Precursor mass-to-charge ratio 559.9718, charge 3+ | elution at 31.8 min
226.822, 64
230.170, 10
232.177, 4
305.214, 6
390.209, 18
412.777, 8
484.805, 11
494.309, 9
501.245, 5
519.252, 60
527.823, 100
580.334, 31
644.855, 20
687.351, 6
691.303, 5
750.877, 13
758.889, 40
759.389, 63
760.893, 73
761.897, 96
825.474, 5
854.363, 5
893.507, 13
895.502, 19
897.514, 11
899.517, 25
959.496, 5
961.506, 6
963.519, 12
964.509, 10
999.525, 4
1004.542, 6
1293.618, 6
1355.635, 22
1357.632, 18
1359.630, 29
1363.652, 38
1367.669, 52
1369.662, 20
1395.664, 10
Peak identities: 390.209 [y3 +TNR], 519.252 [y4 +E], 691.303 [y6 +GD], 854.363 [y7 +Y], 412.777 [b2++ +[TMTpro]-SK[TMTpro]], 494.309 [b3++ +Y], 580.334 [b5++ +GD], 644.855 [b6++ +E], 501.245 [y4-H2O], 305.214 [intact tag]
Putative peptide: [TMTpro]-SK[TMTpro]YGDETNR (firm, 98%)
PTMs: a TMTpro tag on the N-terminus and a TMTpro tag on K2; Molecular formula: C59[13C]14H118N16[15N]4O24; Calculated mass: 1676.8979 Da; Error: -2.6 ppm; Explained intensity: 18%; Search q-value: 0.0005; Observed mass: 1676.894 Da; Stretches of unproven order: S1-K2, G4-D5, T7-R9

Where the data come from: The proteins were cleaved with trypsin. Measurements were performed with Orbitrap Fusion Lumos as the instrument.